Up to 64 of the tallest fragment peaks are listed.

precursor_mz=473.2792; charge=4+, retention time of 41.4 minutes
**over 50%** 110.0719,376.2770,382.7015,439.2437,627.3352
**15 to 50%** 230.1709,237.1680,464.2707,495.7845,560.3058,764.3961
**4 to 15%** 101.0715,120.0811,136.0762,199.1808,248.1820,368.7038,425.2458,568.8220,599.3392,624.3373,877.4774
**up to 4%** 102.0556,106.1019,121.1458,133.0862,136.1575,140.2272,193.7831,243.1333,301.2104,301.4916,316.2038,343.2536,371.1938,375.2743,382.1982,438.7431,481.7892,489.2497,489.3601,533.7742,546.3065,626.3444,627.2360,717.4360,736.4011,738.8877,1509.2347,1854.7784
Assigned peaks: 376.2770 is y1; 237.1680 is y2²⁺; 301.2104 is b1; 464.2707 is b2; 627.3352 is b3; 764.3961 is b4; 382.7015 is b4²⁺; 877.4774 is b5; 439.2437 is b5²⁺; 495.7845 is b6²⁺; 560.3058 is b7²⁺; 624.3373 is b8²⁺; 599.3392 is a3; 736.4011 is a4; 243.1333 is internal-LE; 371.1938 is internal-LEQ; 101.0715 is imm(Q); 102.0556 is imm(E); 110.0719 is imm(H); 136.0762 is imm(Y); 230.1709 is intact tag
Proposed peptide: [+229.1629]-AYYHLLEQVAPK[+229.1629] (prob. 99%)
PTMs: a TMT 6/10/11-plex tag on the N-terminus and a TMT 6/10/11-plex tag on K12
Monoisotopic mass: 1889.0817 Da
Bonds covered: 10 of 11
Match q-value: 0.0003
Protein: Plastin-2 (LCP1, P13796)
Species: Homo sapiens
Order not shown by the fragments: V9-A10

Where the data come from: Sample species: Homo sapiens. Conditions of this sample: run type: fraction series; material: synovial tissue; mixed groups: rheumatoid arthritis pools and osteoarthritis pools; extract: high pH reversed-phase peptide fraction. Enzyme: trypsin. Fragmentation by HCD; spectra measured on Q Exactive.